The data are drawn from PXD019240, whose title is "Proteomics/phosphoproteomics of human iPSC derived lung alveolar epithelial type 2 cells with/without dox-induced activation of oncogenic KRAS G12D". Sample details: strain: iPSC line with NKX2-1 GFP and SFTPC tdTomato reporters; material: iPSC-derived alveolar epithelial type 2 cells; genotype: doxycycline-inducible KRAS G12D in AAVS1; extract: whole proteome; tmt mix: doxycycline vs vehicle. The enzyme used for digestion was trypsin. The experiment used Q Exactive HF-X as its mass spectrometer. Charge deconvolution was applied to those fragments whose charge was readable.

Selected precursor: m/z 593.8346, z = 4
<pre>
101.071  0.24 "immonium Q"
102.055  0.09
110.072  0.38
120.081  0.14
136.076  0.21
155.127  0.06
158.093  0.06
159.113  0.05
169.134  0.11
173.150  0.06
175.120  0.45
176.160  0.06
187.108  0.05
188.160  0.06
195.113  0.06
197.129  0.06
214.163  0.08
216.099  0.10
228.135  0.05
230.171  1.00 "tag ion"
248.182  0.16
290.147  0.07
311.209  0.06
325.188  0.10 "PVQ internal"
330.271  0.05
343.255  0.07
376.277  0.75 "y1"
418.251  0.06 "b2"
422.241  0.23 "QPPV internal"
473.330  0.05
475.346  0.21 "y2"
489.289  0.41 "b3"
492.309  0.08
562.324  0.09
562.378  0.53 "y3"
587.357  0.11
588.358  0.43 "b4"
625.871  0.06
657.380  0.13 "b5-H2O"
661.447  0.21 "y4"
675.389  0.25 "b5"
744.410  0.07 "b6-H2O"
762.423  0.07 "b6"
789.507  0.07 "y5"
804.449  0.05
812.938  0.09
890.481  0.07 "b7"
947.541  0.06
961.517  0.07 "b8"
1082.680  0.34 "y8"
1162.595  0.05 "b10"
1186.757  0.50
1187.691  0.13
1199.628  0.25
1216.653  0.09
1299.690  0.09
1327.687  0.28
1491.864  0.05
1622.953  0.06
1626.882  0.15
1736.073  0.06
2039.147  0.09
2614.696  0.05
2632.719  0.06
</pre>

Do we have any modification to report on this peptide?
Yes, record a TMT 6/10/11-plex tag on the N-terminus and a TMT 6/10/11-plex tag on K19.

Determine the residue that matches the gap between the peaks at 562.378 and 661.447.
The separation is 99.069, consistent with valine (V) at residue mass 99.068.

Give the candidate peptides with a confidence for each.
(tmt)-TSAVSSQANSQPPVQVSVK(tmt), 0.99

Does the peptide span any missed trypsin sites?
No, none.

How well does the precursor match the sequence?
The mass error is -0.8 ppm, as the calculated m/z is 593.8351.

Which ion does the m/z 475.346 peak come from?
Peak m/z 475.346 -> y2: the last 2 residues (VK), charge 1+.

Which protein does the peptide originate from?
Cyclin-dependent kinase 12 (CDK12, Q9NYV4), residues 592 to 610.